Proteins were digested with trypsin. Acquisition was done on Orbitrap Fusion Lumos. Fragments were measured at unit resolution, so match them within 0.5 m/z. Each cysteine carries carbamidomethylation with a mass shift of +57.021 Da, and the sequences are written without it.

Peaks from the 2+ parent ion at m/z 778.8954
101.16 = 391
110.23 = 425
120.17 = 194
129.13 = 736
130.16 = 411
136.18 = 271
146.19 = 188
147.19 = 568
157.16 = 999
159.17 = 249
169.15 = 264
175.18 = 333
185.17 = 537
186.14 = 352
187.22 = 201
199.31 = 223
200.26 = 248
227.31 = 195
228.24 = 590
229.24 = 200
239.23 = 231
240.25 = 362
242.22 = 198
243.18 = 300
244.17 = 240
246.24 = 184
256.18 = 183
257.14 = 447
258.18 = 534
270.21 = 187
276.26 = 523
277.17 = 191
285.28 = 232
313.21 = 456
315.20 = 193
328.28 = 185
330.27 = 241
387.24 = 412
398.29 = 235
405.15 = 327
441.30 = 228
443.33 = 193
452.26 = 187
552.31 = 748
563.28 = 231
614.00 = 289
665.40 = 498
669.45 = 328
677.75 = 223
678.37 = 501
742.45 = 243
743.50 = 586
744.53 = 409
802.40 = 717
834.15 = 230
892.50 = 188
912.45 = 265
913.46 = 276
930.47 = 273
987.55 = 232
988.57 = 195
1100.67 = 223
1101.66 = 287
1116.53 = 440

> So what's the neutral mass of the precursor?
1555.776 Da, calculated as (m/z − 1.00728) × 2.

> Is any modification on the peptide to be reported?
No, nothing to report.

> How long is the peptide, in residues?
The peptide has 12 residues.

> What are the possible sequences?
ALQQWQHLFEEK (very strong)

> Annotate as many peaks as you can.
imm H: 110.23
imm F: 120.17
y1-H2O: 129.13
y1: 147.19
a2: 157.16
imm W: 159.17
b2: 185.17
y2: 276.26
a3: 285.28
b3: 313.21
y3: 405.15
b4: 441.30
y4: 552.31
y9-H2O++: 614.00
y5: 665.40
y11++: 743.50
y6: 802.40
b7: 892.50
y7-H2O: 912.45
y7-NH3: 913.46
y7: 930.47
b8-H2O: 987.55
y8: 1116.53

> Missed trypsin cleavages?
No.

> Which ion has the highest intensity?
m/z: 157.16 | Ion: a2 | Description: the first 2 residues (AL), charge 1+, minus CO